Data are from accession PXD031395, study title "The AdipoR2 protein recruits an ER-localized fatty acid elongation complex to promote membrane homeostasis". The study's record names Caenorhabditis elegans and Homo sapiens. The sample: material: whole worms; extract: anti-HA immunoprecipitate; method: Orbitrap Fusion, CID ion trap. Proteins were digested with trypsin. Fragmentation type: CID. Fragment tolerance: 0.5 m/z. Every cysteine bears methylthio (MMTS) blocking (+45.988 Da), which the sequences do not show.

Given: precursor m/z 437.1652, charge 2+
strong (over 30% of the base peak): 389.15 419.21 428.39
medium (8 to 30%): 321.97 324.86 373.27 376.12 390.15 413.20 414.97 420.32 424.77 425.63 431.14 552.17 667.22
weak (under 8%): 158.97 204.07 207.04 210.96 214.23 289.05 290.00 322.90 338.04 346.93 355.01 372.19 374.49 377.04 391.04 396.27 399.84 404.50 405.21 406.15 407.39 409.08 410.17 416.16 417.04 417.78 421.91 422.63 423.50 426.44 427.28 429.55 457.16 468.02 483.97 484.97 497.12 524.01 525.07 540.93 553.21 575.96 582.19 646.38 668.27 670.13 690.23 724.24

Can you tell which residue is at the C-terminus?
K = lysine.

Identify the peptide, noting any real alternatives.
CGDYGQGK (99%)

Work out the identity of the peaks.
- y2, 204.07
- b2, 207.04
- b3, 321.97
- y4, 389.15
- precursor-H2O²⁺, 428.39
- b4, 484.97
- b5-H2O, 524.01
- y5, 552.17
- y5 M+1, 553.21
- y6, 667.22
- y6 M+1, 668.27
- b6, 670.13
- y7, 724.24

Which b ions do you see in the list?
b2, b3, b4 and b6.

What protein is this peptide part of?
Uncharacterized protein ZC412.3 (ZC412.3, Q23307, Caenorhabditis elegans), residues 198 to 205; the same sequence is also encoded elsewhere (other genes: 1).